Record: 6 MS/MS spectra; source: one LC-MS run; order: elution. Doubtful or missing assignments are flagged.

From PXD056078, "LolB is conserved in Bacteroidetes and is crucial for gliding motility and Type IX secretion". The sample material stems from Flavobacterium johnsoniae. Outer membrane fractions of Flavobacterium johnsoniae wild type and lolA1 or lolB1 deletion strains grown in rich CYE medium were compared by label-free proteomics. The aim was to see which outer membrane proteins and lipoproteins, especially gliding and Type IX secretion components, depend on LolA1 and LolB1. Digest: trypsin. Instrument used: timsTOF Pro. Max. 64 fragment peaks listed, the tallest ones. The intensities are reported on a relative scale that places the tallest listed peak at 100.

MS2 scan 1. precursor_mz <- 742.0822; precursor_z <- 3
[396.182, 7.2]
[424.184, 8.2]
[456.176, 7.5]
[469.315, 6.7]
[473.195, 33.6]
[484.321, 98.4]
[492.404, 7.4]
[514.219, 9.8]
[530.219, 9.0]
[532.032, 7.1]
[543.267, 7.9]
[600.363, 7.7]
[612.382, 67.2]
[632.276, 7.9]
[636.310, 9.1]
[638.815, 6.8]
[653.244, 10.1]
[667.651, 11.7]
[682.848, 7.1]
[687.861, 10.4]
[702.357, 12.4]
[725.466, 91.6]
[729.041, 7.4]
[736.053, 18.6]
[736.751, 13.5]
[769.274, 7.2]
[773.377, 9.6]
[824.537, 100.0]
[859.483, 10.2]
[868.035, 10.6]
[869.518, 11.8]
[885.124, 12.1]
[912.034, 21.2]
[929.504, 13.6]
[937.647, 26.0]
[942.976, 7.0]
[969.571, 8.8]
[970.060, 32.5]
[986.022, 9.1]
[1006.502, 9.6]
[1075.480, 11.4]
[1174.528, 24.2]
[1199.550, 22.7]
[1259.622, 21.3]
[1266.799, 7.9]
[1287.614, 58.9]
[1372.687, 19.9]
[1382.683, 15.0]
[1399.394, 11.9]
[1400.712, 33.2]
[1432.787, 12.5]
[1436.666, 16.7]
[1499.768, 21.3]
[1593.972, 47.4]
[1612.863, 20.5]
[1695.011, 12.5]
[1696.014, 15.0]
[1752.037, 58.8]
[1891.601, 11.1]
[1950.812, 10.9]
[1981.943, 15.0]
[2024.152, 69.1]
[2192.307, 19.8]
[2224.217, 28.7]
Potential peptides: {"AESNAGTAAK[Carbamidomethyl]TDLIVIQPLVR": 0.65, "AESNAGTAAKTD[Carbamidomethyl]LIVIQPLVR": 0.05, "something unlisted": 0.30}
Ions assigned, assuming the first:
[396.182, 7.2] = ?
[424.184, 8.2] = ?
[456.176, 7.5] = b5-17
[469.315, 6.7] = y8^2
[473.195, 33.6] = b5
[484.321, 98.4] = y4
[492.404, 7.4] = ?
[514.219, 9.8] = ?
[530.219, 9.0] = b6
[532.032, 7.1] = ?
[543.267, 7.9] = ?
[600.363, 7.7] = ?
[612.382, 67.2] = y5
[632.276, 7.9] = ?
[636.310, 9.1] = ?
[638.815, 6.8] = ?
[653.244, 10.1] = ?
[667.651, 11.7] = ?
[682.848, 7.1] = ?
[687.861, 10.4] = ?
[702.357, 12.4] = ?
[725.466, 91.6] = y6
[729.041, 7.4] = ?
[736.053, 18.6] = ?
[736.751, 13.5] = ?
[769.274, 7.2] = ?
[773.377, 9.6] = ?
[824.537, 100.0] = y7
[859.483, 10.2] = ?
[868.035, 10.6] = ?
[869.518, 11.8] = ?
[885.124, 12.1] = ?
[912.034, 21.2] = y17^2
[929.504, 13.6] = ?
[937.647, 26.0] = ?
[942.976, 7.0] = ?
[969.571, 8.8] = ?
[970.060, 32.5] = ?
[986.022, 9.1] = ?
[1006.502, 9.6] = ?
[1075.480, 11.4] = ?
[1174.528, 24.2] = b12
[1199.550, 22.7] = ?
[1259.622, 21.3] = a13
[1266.799, 7.9] = y11
[1287.614, 58.9] = b13
[1372.687, 19.9] = ?
[1382.683, 15.0] = b14-18
[1399.394, 11.9] = ?
[1400.712, 33.2] = b14
[1432.787, 12.5] = ?
[1436.666, 16.7] = ?
[1499.768, 21.3] = b15
[1593.972, 47.4] = y14
[1612.863, 20.5] = b16
[1695.011, 12.5] = y15
[1696.014, 15.0] = y15 M+1
[1752.037, 58.8] = y16
[1891.601, 11.1] = ?
[1950.812, 10.9] = ?
[1981.943, 15.0] = ?
[2024.152, 69.1] = y19
[2192.307, 19.8] = ?
[2224.217, 28.7] = prec

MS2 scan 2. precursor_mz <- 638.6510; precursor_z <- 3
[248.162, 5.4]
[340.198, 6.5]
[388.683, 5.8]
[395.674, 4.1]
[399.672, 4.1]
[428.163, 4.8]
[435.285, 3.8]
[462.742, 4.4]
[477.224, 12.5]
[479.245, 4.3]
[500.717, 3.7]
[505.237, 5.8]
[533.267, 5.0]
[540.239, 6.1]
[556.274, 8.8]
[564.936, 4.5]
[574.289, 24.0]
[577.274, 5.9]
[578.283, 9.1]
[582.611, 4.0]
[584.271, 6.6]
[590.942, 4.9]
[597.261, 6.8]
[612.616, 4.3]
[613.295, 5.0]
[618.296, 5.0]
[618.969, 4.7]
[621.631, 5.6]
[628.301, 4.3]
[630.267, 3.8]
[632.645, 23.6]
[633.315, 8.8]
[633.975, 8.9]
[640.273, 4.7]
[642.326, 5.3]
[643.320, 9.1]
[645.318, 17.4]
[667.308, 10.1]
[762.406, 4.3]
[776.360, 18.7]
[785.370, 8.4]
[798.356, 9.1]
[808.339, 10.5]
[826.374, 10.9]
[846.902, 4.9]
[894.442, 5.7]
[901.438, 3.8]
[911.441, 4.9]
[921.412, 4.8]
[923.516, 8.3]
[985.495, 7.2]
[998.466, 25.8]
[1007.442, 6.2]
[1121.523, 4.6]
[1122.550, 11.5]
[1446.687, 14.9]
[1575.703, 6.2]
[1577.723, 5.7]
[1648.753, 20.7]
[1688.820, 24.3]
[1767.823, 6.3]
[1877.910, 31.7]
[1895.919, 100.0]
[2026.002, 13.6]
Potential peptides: unassigned

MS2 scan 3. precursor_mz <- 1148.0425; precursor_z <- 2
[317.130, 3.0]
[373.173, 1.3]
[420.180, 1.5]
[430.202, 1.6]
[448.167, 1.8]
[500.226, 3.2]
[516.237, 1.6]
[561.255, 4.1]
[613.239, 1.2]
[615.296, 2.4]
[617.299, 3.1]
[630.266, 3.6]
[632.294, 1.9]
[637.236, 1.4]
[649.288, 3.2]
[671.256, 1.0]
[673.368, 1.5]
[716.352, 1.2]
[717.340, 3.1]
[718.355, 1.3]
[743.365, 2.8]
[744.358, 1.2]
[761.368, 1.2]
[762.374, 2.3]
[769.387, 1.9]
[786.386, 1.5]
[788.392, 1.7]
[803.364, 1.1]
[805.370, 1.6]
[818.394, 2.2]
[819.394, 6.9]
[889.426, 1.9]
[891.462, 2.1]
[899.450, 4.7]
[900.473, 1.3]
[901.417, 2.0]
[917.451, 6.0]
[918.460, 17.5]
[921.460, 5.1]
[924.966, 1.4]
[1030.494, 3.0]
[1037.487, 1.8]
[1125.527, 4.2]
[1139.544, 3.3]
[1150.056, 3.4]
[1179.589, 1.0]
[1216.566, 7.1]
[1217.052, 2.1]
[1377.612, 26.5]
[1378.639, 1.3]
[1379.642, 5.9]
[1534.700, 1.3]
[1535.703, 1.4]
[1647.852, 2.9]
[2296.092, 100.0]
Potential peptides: {"MNAMISLGVPYSAQ[Deamidated]DVENAQR": 0.25, "MNAMISLGVPYSAQDVEN[Deamidated]AQR": 0.15, "MNAMISLGVPYSAQDVENAQR with an M+1 precursor": 0.10, "MNAMISLGVPYSAQDVENAQ[Deamidated]R": 0.10, "something unlisted": 0.40}
Ions assigned, assuming the first:
[317.130, 3.0] = b3
[373.173, 1.3] = ?
[420.180, 1.5] = ?
[430.202, 1.6] = ?
[448.167, 1.8] = b4
[500.226, 3.2] = ?
[516.237, 1.6] = ?
[561.255, 4.1] = b5
[613.239, 1.2] = ?
[615.296, 2.4] = ?
[617.299, 3.1] = y5
[630.266, 3.6] = b6-18
[632.294, 1.9] = y11-18^2
[637.236, 1.4] = ?
[649.288, 3.2] = ?
[671.256, 1.0] = ?
[673.368, 1.5] = ?
[716.352, 1.2] = ?
[717.340, 3.1] = ?
[718.355, 1.3] = ?
[743.365, 2.8] = b7-18
[744.358, 1.2] = ?
[761.368, 1.2] = b7
[762.374, 2.3] = ?
[769.387, 1.9] = ?
[786.386, 1.5] = ?
[788.392, 1.7] = ?
[803.364, 1.1] = ?
[805.370, 1.6] = ?
[818.394, 2.2] = b8
[819.394, 6.9] = ?
[889.426, 1.9] = ?
[891.462, 2.1] = ?
[899.450, 4.7] = b9-18
[900.473, 1.3] = ?
[901.417, 2.0] = ?
[917.451, 6.0] = b9
[918.460, 17.5] = ?
[921.460, 5.1] = ?
[924.966, 1.4] = ?
[1030.494, 3.0] = ?
[1037.487, 1.8] = ?
[1125.527, 4.2] = ?
[1139.544, 3.3] = prec-17^2
[1150.056, 3.4] = ?
[1179.589, 1.0] = ?
[1216.566, 7.1] = ?
[1217.052, 2.1] = ?
[1377.612, 26.5] = ?
[1378.639, 1.3] = y12
[1379.642, 5.9] = ?
[1534.700, 1.3] = y14
[1535.703, 1.4] = y14 M+1
[1647.852, 2.9] = ?
[2296.092, 100.0] = ?

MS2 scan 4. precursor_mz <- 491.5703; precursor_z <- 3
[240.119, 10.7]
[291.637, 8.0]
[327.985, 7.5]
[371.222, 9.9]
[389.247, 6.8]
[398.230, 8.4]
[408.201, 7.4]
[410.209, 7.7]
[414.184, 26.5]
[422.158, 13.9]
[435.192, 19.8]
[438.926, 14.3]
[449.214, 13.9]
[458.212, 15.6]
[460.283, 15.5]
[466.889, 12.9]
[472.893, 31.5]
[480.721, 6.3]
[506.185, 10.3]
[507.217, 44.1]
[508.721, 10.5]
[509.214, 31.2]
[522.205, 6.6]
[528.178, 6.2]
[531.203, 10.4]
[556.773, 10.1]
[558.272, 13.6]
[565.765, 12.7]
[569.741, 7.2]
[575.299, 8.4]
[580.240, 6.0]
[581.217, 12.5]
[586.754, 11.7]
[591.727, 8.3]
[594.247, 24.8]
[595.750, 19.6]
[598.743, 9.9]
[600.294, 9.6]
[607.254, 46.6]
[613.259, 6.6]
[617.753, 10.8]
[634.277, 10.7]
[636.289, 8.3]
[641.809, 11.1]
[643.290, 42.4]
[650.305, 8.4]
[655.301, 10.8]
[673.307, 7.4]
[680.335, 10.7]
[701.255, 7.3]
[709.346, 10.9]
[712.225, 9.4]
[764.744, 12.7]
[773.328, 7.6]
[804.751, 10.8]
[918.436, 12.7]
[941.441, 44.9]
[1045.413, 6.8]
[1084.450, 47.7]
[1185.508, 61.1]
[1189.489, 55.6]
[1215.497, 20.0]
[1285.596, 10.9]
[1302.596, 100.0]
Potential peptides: {"GLLNDIYADAEIK plus a calcium ion in place of two protons (+37.947 Da), site not determined": 0.90}
Ions assigned:
[240.119, 10.7] = ?
[291.637, 8.0] = ?
[327.985, 7.5] = ?
[371.222, 9.9] = y3-18
[389.247, 6.8] = y3
[398.230, 8.4] = ?
[408.201, 7.4] = ?
[410.209, 7.7] = ?
[414.184, 26.5] = ?
[422.158, 13.9] = ?
[435.192, 19.8] = ?
[438.926, 14.3] = ?
[449.214, 13.9] = ?
[458.212, 15.6] = ?
[460.283, 15.5] = y4
[466.889, 12.9] = ?
[472.893, 31.5] = ?
[480.721, 6.3] = y8^2
[506.185, 10.3] = ?
[507.217, 44.1] = ?
[508.721, 10.5] = ?
[509.214, 31.2] = ?
[522.205, 6.6] = ?
[528.178, 6.2] = ?
[531.203, 10.4] = ?
[556.773, 10.1] = ?
[558.272, 13.6] = ?
[565.765, 12.7] = ?
[569.741, 7.2] = ?
[575.299, 8.4] = ?
[580.240, 6.0] = ?
[581.217, 12.5] = ?
[586.754, 11.7] = y10-17^2
[591.727, 8.3] = ?
[594.247, 24.8] = ?
[595.750, 19.6] = ?
[598.743, 9.9] = ?
[600.294, 9.6] = ?
[607.254, 46.6] = ?
[613.259, 6.6] = y5
[617.753, 10.8] = ?
[634.277, 10.7] = ?
[636.289, 8.3] = ?
[641.809, 11.1] = ?
[643.290, 42.4] = y11-17^2
[650.305, 8.4] = ?
[655.301, 10.8] = ?
[673.307, 7.4] = ?
[680.335, 10.7] = ?
[701.255, 7.3] = ?
[709.346, 10.9] = ?
[712.225, 9.4] = ?
[764.744, 12.7] = ?
[773.328, 7.6] = ?
[804.751, 10.8] = ?
[918.436, 12.7] = ?
[941.441, 44.9] = ?
[1045.413, 6.8] = ?
[1084.450, 47.7] = b10
[1185.508, 61.1] = ?
[1189.489, 55.6] = y10
[1215.497, 20.0] = ?
[1285.596, 10.9] = ?
[1302.596, 100.0] = y11

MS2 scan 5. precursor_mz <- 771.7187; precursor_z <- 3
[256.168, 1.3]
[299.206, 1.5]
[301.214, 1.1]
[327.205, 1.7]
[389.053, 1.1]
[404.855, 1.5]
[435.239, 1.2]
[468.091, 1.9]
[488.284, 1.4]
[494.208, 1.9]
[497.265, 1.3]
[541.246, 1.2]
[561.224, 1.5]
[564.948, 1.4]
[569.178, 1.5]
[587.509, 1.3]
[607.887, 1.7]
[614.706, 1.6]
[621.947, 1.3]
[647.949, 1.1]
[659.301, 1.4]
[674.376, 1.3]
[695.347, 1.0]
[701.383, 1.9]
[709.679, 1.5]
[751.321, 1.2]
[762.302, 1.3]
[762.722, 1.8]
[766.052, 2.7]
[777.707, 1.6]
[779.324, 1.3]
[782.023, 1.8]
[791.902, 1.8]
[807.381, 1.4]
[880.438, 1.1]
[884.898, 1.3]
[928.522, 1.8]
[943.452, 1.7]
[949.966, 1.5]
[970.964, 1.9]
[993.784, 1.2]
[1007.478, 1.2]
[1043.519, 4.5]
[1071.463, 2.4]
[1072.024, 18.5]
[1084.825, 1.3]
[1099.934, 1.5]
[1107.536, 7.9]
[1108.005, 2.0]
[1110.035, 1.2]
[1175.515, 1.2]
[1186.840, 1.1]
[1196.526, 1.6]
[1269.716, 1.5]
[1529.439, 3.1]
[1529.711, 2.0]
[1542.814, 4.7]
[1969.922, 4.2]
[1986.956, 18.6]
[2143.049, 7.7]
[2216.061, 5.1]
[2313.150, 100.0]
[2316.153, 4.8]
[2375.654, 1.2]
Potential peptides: {"VAGVTESSFQLIDNINVGGQVK, carrying a calcium ion in place of two protons (+37.947 Da) at an undetermined site": 0.40, "something unlisted": 0.60}
Ions assigned:
[256.168, 1.3] = ?
[299.206, 1.5] = a4
[301.214, 1.1] = ?
[327.205, 1.7] = b4
[389.053, 1.1] = ?
[404.855, 1.5] = ?
[435.239, 1.2] = ?
[468.091, 1.9] = ?
[488.284, 1.4] = y5
[494.208, 1.9] = ?
[497.265, 1.3] = ?
[541.246, 1.2] = y10^2
[561.224, 1.5] = ?
[564.948, 1.4] = ?
[569.178, 1.5] = ?
[587.509, 1.3] = ?
[607.887, 1.7] = ?
[614.706, 1.6] = ?
[621.947, 1.3] = ?
[647.949, 1.1] = ?
[659.301, 1.4] = ?
[674.376, 1.3] = ?
[695.347, 1.0] = ?
[701.383, 1.9] = y7
[709.679, 1.5] = ?
[751.321, 1.2] = ?
[762.302, 1.3] = ?
[762.722, 1.8] = ?
[766.052, 2.7] = prec-17^3
[777.707, 1.6] = ?
[779.324, 1.3] = ?
[782.023, 1.8] = ?
[791.902, 1.8] = y14^2
[807.381, 1.4] = ?
[880.438, 1.1] = ?
[884.898, 1.3] = ?
[928.522, 1.8] = y9
[943.452, 1.7] = y17^2
[949.966, 1.5] = ?
[970.964, 1.9] = ?
[993.784, 1.2] = ?
[1007.478, 1.2] = ?
[1043.519, 4.5] = y19^2
[1071.463, 2.4] = ?
[1072.024, 18.5] = y20^2
[1084.825, 1.3] = ?
[1099.934, 1.5] = ?
[1107.536, 7.9] = y21^2
[1108.005, 2.0] = ?
[1110.035, 1.2] = ?
[1175.515, 1.2] = ?
[1186.840, 1.1] = ?
[1196.526, 1.6] = ?
[1269.716, 1.5] = ?
[1529.439, 3.1] = ?
[1529.711, 2.0] = ?
[1542.814, 4.7] = ?
[1969.922, 4.2] = y18-17
[1986.956, 18.6] = y18
[2143.049, 7.7] = y20
[2216.061, 5.1] = ?
[2313.150, 100.0] = prec
[2316.153, 4.8] = ?
[2375.654, 1.2] = ?

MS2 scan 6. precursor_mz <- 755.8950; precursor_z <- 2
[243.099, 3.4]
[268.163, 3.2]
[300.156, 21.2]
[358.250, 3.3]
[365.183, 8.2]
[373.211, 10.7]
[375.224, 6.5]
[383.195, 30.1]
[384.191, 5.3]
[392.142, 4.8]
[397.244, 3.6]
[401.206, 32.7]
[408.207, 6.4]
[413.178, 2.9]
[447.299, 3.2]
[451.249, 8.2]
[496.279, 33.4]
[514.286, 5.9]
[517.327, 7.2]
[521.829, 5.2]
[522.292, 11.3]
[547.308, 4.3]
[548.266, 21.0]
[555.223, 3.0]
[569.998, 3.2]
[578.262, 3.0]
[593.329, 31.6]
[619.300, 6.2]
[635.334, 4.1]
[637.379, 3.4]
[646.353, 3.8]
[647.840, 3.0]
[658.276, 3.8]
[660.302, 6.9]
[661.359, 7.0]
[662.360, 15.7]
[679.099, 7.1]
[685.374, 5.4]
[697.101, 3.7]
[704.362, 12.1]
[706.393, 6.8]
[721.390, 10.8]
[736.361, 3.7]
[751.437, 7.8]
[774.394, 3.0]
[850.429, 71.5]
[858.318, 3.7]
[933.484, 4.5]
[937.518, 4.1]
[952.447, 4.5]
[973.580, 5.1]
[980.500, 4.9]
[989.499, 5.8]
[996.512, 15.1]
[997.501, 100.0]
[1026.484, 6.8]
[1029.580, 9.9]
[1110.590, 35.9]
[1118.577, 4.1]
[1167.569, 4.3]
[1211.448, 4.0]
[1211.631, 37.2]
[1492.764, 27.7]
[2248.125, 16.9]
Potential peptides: {"DALTLFQ[Deamidated]QAFDLK": 0.99}
Modifications: deamidation on Q7
Formula: C70H107N15O22
Explained intensity: 61%
Bond coverage: 8 of 12
Stretches of unproven order: D1-L3, D11-K13
Ions assigned:
[243.099, 3.4] = ?
[268.163, 3.2] = ?
[300.156, 21.2] = b3
[358.250, 3.3] = ?
[365.183, 8.2] = ?
[373.211, 10.7] = a4
[375.224, 6.5] = y3
[383.195, 30.1] = b4-18
[384.191, 5.3] = ?
[392.142, 4.8] = ?
[397.244, 3.6] = ?
[401.206, 32.7] = b4
[408.207, 6.4] = ?
[413.178, 2.9] = ?
[447.299, 3.2] = ?
[451.249, 8.2] = ?
[496.279, 33.4] = b5-18
[514.286, 5.9] = b5
[517.327, 7.2] = ?
[521.829, 5.2] = ?
[522.292, 11.3] = y4
[547.308, 4.3] = ?
[548.266, 21.0] = ?
[555.223, 3.0] = ?
[569.998, 3.2] = ?
[578.262, 3.0] = ?
[593.329, 31.6] = y5
[619.300, 6.2] = ?
[635.334, 4.1] = ?
[637.379, 3.4] = ?
[646.353, 3.8] = ?
[647.840, 3.0] = ?
[658.276, 3.8] = ?
[660.302, 6.9] = ?
[661.359, 7.0] = b6
[662.360, 15.7] = ?
[679.099, 7.1] = ?
[685.374, 5.4] = ?
[697.101, 3.7] = ?
[704.362, 12.1] = y6-17
[706.393, 6.8] = ?
[721.390, 10.8] = y6
[736.361, 3.7] = ?
[751.437, 7.8] = ?
[774.394, 3.0] = ?
[850.429, 71.5] = y7
[858.318, 3.7] = ?
[933.484, 4.5] = ?
[937.518, 4.1] = ?
[952.447, 4.5] = ?
[973.580, 5.1] = ?
[980.500, 4.9] = ?
[989.499, 5.8] = b9
[996.512, 15.1] = ?
[997.501, 100.0] = y8
[1026.484, 6.8] = ?
[1029.580, 9.9] = ?
[1110.590, 35.9] = y9
[1118.577, 4.1] = ?
[1167.569, 4.3] = ?
[1211.448, 4.0] = ?
[1211.631, 37.2] = y10
[1492.764, 27.7] = ?
[2248.125, 16.9] = ?